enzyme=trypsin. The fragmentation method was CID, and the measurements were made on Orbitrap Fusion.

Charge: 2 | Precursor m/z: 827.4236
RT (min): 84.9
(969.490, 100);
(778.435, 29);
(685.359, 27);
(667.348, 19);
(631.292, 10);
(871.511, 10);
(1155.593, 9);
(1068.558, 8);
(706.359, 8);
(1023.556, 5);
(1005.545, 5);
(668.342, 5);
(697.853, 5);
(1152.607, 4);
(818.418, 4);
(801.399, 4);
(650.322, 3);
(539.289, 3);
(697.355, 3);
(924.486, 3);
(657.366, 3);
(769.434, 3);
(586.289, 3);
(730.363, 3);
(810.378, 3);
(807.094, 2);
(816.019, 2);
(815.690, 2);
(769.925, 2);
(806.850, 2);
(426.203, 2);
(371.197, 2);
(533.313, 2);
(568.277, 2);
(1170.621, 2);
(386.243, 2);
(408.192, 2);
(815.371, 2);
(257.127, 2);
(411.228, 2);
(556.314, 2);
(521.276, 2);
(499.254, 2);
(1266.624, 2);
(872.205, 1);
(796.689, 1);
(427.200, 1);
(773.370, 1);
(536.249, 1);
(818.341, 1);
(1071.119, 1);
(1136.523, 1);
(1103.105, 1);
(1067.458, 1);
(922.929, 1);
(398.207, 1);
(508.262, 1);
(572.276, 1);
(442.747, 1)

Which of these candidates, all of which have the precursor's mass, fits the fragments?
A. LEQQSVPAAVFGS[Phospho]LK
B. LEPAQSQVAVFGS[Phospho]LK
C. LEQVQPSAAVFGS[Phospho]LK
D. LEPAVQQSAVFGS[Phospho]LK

A

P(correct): 99%
Annotated peaks: 257.127 = int(QQ), 371.197 = b3, 386.243 = y4-H3PO4, 427.200 = y3, 499.254 = b4, 533.313 = y5-H3PO4, 568.277 = b5-H2O, 586.289 = b5, 631.292 = y5, 657.366 = y13-H3PO4^2, 667.348 = b6-H2O, 685.359 = b6, 697.355 = y13-H2O^2, 697.853 = y13-NH3^2, 706.359 = y13^2, 730.363 = y6, 778.435 = p-H3PO4^2, 801.399 = y7, 818.418 = p-H2O^2, 871.511 = y9-H3PO4, 924.486 = b9, 969.490 = y9, 1005.545 = b10-H2O, 1023.556 = b10, 1068.558 = y10, 1152.607 = b11-H2O, 1155.593 = y11, 1170.621 = b11, 1266.624 = y12-NH3